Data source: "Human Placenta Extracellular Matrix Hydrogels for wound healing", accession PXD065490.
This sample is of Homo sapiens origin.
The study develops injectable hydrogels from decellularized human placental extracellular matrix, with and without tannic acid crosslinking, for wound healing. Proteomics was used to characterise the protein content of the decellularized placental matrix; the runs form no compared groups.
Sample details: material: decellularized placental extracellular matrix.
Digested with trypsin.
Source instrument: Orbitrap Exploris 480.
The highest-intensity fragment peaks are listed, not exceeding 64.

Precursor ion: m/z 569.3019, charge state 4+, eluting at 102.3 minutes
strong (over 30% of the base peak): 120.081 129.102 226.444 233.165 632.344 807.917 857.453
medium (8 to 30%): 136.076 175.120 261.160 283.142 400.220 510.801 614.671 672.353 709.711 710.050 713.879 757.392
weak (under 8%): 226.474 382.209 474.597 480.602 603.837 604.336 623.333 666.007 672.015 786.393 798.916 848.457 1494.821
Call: FLGDKVTSYGGELRFTVTQR
Reliability: almost certain
Mods: none | Error: -0.9 ppm | Intensity explained: 77% | Backbone bonds with an ion: 12 of 19 | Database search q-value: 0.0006 | From protein: Basement membrane-specific heparan sulfate proteoglycan core protein (HSPG2, P98160) | Residues: 997-1016 | Protein's organism: Homo sapiens | Stretches of unproven order: G3-D4, G11-E12, L13-F15, T16-Q19
Assignments: 175.120 (y1+), 604.336 (y5+), 510.801 (y8++), 603.837 (y10++), 632.344 (y11++), 713.879 (y12++), 757.392 (y13++), 807.917 (y14++), 857.453 (y15++), 614.671 (y16+++), 672.015 (y18+++), 709.711 (y19+++), 261.160 (b2+), 848.457 (b8+), 623.333 (y11-H2O++), 798.916 (y14-H2O++), 233.165 (a2+), 400.220 (internal GDKV), 120.081 (Imm-F), 136.076 (Imm-Y), 672.353 (y18+++ isotope), 710.050 (y19+++ isotope)